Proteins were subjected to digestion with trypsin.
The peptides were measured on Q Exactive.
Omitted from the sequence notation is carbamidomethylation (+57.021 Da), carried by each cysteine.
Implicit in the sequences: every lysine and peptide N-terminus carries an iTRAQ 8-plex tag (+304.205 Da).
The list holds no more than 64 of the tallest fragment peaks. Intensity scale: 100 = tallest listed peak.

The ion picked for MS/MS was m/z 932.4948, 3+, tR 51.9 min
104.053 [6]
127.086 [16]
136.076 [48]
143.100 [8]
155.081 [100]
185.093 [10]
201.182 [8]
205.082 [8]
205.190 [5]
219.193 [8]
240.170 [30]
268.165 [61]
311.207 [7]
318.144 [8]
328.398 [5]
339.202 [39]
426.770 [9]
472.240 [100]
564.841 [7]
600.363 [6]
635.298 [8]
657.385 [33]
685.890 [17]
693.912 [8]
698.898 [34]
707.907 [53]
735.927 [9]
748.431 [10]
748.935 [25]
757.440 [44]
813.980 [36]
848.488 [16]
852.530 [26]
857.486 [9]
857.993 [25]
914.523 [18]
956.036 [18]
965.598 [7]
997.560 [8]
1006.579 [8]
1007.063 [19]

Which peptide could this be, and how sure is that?
KDLYANTVLSGGTTMYPGIAD 99%

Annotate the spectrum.
104.053 immonium M
127.086 int. PG-CO
136.076 immonium Y
155.081 int. PG
205.082 y2
268.165 int. PGI
318.144 int. YPG
339.202 int. PGIA
426.770 b2^2+
472.240 y5
564.841 b4^2+
600.363 b5^2+
635.298 y6
657.385 b6^2+
698.898 b7-H2O^2+
707.907 b7^2+
748.431 b8-H2O^2+
748.935 b8-NH3^2+
757.440 b8^2+
813.980 b9^2+
848.488 b10-H2O^2+
852.530 b2
857.486 b10^2+
914.523 b12^2+
956.036 b13-H2O^2+
1007.063 b14-NH3^2+

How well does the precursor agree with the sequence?
m/z calculated: 932.4964. Resulting error: -1.7 ppm.

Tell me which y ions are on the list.
y2, y5 and y6.